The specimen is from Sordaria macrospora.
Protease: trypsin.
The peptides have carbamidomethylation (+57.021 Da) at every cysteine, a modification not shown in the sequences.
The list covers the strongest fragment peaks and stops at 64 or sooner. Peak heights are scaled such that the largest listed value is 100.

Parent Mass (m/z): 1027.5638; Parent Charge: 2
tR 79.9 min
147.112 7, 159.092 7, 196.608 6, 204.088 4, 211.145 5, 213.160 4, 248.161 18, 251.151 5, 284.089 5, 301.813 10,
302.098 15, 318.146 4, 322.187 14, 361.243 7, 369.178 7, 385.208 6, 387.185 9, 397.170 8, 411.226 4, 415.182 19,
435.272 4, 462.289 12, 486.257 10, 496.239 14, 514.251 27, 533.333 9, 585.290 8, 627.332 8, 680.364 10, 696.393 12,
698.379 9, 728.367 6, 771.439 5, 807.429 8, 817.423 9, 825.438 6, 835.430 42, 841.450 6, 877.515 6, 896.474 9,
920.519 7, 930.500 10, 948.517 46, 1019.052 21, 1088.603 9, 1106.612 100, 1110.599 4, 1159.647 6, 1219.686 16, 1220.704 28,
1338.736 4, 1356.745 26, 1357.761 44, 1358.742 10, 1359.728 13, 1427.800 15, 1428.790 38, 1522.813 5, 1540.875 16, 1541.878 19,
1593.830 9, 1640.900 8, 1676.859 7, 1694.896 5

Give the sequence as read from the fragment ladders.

A precursor at m/z 1027.5638 with charge 2+ means a neutral mass of 2053.113 Da.

Stepping through the y ions from the C-terminus, beginning from water plus a proton (19.018):
y1 147.112: +128.094 = K
y2 248.161: +101.049 = T
y3 361.243: +113.082 = L/I
y4 462.289: +101.046 = T
y5 533.333: +71.044 = A
y6 696.393: +163.060 = Y
y7 825.438: +129.045 = E
y8 896.474: +71.036 = A
y10 1106.612: +210.138 = a gap (could be L/I + P, in either order)
y11 1219.686: +113.074 = L/I
y12 1356.745: +137.059 = H
y13 1427.800: +71.055 = A
y14 1540.875: +113.075 = L/I
Whole peptide (MH+) minus the last y ion: 513.25 = unidentified residues

b series from the N-terminal end, starting value H+ (1.007):
b 302.098: +301.091 = a gap (could be D + W, in either order)
b 415.182: +113.084 = L/I
b 514.251: +99.069 = V
b 627.332: +113.081 = L/I
b 698.379: +71.047 = A
b 835.430: +137.051 = H
b 948.517: +113.087 = L/I
b 1358.742: +410.225 = unidentified residues

Reading, N- to C-terminus: [301.091]LVLAHL[210.138]AEYATLTK (unresolved stretches are given as masses). Each L may be isoleucine.

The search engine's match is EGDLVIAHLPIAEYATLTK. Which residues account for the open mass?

EGD accounts for the 301.091 gap (calc. 301.091).
PI accounts for the 210.138 gap (calc. 210.137).
Its calculated mass is 2053.110 Da, and the precursor gives 2053.113.

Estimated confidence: 99%
Annotation:
147.112 → y1
211.145 → int LP
213.160 → int LV
248.161 → y2
251.151 → int HL
284.089 → b3-H2O
302.098 → b3
322.187 → int IAH
361.243 → y3
385.208 → int GDLV
387.185 → a4
397.170 → b4-H2O
411.226 → int PIAE
415.182 → b4
435.272 → int IAHL
462.289 → y4
486.257 → a5
496.239 → b5-H2O
514.251 → b5
533.333 → y5
627.332 → b6
680.364 → b7-H2O
696.393 → y6
698.379 → b7
807.429 → y7-H2O
817.423 → b8-H2O
825.438 → y7
835.430 → b8
896.474 → y8
920.519 → a9
930.500 → b9-H2O
948.517 → b9
1019.052 → precursor-NH3++
1088.603 → y10-H2O
1106.612 → y10
1219.686 → y11
1338.736 → y12-H2O
1356.745 → y12
1358.742 → b13
1427.800 → y13
1540.875 → y14
1541.878 → y14 isotope